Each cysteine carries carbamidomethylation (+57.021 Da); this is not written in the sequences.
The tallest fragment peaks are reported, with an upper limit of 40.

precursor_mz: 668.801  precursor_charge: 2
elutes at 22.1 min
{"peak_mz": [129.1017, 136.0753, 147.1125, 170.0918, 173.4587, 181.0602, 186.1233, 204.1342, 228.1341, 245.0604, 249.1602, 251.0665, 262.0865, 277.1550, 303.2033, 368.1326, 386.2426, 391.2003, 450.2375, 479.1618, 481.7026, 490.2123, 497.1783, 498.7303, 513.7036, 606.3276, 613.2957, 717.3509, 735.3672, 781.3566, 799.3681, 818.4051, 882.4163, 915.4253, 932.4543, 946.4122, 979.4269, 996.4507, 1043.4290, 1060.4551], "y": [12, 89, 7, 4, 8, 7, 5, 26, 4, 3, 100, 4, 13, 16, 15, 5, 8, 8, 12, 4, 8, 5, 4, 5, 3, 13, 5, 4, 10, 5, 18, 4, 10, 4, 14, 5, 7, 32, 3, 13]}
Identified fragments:
  147.11 y1
  204.13 y2
  303.20 y3
  450.24 y4
  613.30 y5
  799.37 y7
  946.41 y8
  1060.46 y9
  277.16 b2
  391.20 b3
  129.10 y1-H2O
  186.12 y2-H2O
  386.24 y4-CH4SO
  606.33 y6-CH4SO
  735.37 y7-CH4SO
  781.36 y7-H2O
  996.45 y9-CH4SO
  1043.43 y9-NH3
  249.16 a2
  228.13 internal-IN
  262.09 internal-NM[Oxidation]
  136.08 imm Y
Matches:
1. YINM[Oxidation]EGYM[Oxidation]VGK (almost certain, 99%)
Modifications: oxidation on M4 and oxidation on M8
Molecular formula: C58H89N13O19S2
Calculated monoisotopic mass: 1335.5839 Da
Share of listed intensity explained: 80%
Bond coverage: 8 of 10
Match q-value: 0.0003
From protein: Pyridine nucleotide-disulfide oxidoreductase (HMPREF0397_0780, D5RC45)
Location: 146-156
Precursor neutral mass: 1335.587 Da
Residues the ladder does not order: Y1-I2, E5-G6

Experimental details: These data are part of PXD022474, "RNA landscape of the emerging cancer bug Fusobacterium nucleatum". The sample analysed here came from Fusobacterium nucleatum subsp. nucleatum ATCC 23726. Conditions of this sample: strain: ATCC 23726. Enzymatic digestion was performed using trypsin. How were the spectra acquired? On Orbitrap Fusion, using HCD.